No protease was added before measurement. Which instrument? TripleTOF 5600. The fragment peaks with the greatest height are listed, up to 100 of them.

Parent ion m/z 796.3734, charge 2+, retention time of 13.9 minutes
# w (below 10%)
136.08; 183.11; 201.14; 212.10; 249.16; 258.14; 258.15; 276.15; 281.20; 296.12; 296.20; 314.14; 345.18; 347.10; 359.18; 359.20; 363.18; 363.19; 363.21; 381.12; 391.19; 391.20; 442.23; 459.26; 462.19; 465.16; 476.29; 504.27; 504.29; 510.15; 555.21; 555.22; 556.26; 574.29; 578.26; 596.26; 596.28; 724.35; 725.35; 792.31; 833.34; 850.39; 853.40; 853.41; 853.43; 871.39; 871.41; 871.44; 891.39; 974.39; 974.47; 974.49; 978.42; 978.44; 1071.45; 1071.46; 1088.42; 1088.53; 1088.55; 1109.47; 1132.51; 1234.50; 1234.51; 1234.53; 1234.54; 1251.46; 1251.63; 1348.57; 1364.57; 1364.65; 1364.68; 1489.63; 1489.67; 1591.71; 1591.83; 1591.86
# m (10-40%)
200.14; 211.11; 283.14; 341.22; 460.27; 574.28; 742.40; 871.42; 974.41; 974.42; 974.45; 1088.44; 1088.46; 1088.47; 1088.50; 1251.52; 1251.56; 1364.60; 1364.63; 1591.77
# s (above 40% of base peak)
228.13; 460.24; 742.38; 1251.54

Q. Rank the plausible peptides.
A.
- INIYNCEPANPSEK [confident, 99%]

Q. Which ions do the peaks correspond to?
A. b2 (228.13), y4 (460.24), y7 (742.38), y11 (1251.54), y10 (1088.47), b3 (341.22), y9 (974.42), y12 (1364.60), PAN internal (283.14), a2 (200.14), y8 (871.42), b2-17 (211.11), y5 (574.28), imm(Y) (136.08), y4-18 (442.23), y8-18 (853.41), y2 (276.15), b10 (1132.51), y10-17 (1071.45), NIY internal (391.20), y2-18 (258.14), b4 (504.29), y3 (363.19), NCE internal (347.10), y3-18 (345.18), y7-17 (725.35), y7-17(2+) (363.18), PANPSE internal (596.26), b7-17 (833.34), YNC internal (381.12), y7-18 (724.35), PSE internal (314.14), y11-17 (1234.51), NP internal (212.10)

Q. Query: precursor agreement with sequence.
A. Theoretical m/z 796.3747; mass error -1.6 ppm.

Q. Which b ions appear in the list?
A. b2, b3, b4 and b10.

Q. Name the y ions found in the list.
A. y2, y3, y4, y5, y7, y8, y9, y10, y11 and y12.

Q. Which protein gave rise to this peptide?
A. B-lymphocyte antigen CD20 (MS4A1, P11836), residues 162 to 175.